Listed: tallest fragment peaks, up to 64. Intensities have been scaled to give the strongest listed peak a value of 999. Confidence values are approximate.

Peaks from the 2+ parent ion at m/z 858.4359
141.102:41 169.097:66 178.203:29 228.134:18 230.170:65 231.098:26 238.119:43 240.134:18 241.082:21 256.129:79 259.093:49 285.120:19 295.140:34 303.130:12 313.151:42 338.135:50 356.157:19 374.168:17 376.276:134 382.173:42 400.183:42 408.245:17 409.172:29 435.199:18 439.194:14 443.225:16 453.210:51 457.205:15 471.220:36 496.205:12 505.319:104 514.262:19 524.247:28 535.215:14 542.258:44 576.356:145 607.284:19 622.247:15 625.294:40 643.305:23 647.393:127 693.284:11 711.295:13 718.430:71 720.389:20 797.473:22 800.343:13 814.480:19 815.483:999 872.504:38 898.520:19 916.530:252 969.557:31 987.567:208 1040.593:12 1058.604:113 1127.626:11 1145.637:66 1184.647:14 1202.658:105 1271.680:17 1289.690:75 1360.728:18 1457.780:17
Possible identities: {"EEPASGSAATPAAAEK(+229.16)": "99%"}
Chemical formula: C69[13C]4H119N18[15N]O28
Precursor error: -0.2 ppm
Matched intensity: 85%
Protein match: Myristoylated alanine-rich C-kinase substrate (Marcks, P26645)
Species: Mus musculus
Neutral mass: 1714.857 Da
Order not shown by the fragments: none
Peak labels: y1 at 376.276 | y2 at 505.319 | y3 at 576.356 | y4 at 647.393 | y5 at 718.430 | y6 at 815.483 | y7 at 916.530 | y8 at 987.567 | y9 at 1058.604 | y10 at 1145.637 | y11 at 1202.658 | y12 at 1289.690 | y13 at 1360.728 | y14 at 1457.780 | b2 at 259.093 | b9 at 800.343 | y6-18 at 797.473 | y7-18 at 898.520 | y8-18 at 969.557 | y9-18 at 1040.593 | y10-18 at 1127.626 | y11-18 at 1184.647 | y12-18 at 1271.680 | y14-18^2+ at 720.389 | b2-18 at 241.082 | b3-18 at 338.135 | b4-18 at 409.172 | b5-18 at 496.205 | b8-18 at 711.295 | a2 at 231.098 | int PA-28 at 141.102 | int PA at 169.097 | int PAS-18 at 238.119 | int PAA at 240.134 | int PAS at 256.129 | int ASGS at 303.130 | int PASG at 313.151 | int PASGS at 400.183 | int PASGSA at 471.220 | intact tag at 230.170

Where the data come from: The sample material stems from Mus musculus. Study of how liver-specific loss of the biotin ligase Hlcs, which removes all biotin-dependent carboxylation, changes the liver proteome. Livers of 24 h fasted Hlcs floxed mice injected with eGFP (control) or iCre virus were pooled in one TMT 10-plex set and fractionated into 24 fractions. The proteins were cleaved with trypsin. Instrument used: Orbitrap Fusion Lumos. Fragmentation used: HCD.